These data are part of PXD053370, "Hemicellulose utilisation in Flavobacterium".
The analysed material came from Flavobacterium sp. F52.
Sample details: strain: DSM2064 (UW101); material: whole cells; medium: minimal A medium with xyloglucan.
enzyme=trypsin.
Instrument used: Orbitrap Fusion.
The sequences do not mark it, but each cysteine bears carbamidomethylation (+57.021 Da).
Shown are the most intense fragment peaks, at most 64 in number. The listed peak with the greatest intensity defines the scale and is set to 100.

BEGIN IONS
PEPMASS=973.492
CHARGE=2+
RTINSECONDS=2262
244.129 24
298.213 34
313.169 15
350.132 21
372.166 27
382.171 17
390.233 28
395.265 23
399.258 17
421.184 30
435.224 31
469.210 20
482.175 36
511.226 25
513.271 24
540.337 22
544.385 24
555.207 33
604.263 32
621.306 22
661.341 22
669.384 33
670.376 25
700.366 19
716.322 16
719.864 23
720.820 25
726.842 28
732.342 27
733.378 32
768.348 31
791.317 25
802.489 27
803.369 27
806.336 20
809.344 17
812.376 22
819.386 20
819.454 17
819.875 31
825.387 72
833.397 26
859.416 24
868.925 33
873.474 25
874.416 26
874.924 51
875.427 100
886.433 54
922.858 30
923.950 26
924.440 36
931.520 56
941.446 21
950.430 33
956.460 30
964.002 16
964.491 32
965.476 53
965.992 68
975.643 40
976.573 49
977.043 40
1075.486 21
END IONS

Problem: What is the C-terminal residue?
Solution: Lysine, written K.

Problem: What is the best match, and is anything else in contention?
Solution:
1. VVVIEEVYEGEYFKDK (prob. 99%)

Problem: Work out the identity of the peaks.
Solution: 875.427 [y14(2+) 2nd isotope], 931.520 [b8], 886.433 [y7], 874.924 [y14(2+) isotope], 298.213 [b3], 669.384 [b6], 964.491 [precursor-H2O(2+)], 768.348 [y12(2+)], 390.233 [y3], 874.416 [y14(2+)], 923.950 [y15(2+)], 244.129 [y2-H2O], 540.337 [b5], 812.376 [y6-NH3], 350.132 [int. YEG], 700.366 [y5]

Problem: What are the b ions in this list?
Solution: b3, b5, b6 and b8.

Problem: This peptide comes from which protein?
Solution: Phosphatidylserine decarboxylase (NU08_3853, A0A444VTY4, Flavobacterium anhuiense), residues 74 to 89 (other genes whose proteins hold it: 1).